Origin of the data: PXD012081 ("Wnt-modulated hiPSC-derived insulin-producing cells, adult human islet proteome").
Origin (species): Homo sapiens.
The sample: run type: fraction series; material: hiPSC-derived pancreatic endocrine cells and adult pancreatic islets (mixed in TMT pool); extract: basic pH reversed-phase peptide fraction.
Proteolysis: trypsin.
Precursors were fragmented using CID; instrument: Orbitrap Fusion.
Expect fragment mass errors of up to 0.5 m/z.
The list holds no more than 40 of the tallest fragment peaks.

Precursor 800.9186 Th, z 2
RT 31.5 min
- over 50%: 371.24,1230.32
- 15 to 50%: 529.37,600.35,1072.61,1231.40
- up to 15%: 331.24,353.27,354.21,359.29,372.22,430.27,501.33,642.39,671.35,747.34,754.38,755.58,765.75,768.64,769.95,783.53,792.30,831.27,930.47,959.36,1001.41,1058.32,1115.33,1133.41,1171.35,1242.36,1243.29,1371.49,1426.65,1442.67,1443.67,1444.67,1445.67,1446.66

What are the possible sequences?
[TMT6plex]-EAVAAC[Carbamidomethyl]QVGDPVR
Probability: 0.99

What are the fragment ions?
371.24 y3, 642.39 y6, 930.47 y8, 1001.41 y9, 1072.61 y10, 1171.35 y11, 1242.36 y12, 359.29 b1, 430.27 b2, 529.37 b3, 600.35 b4, 671.35 b5, 831.27 b6, 959.36 b7, 1058.32 b8, 1230.32 b10, 1426.65 b12, 353.27 y3-H2O, 354.21 y3-NH3, 331.24 a1, 372.22 y3 isotope, 1231.40 b10 isotope, 1243.29 y12 isotope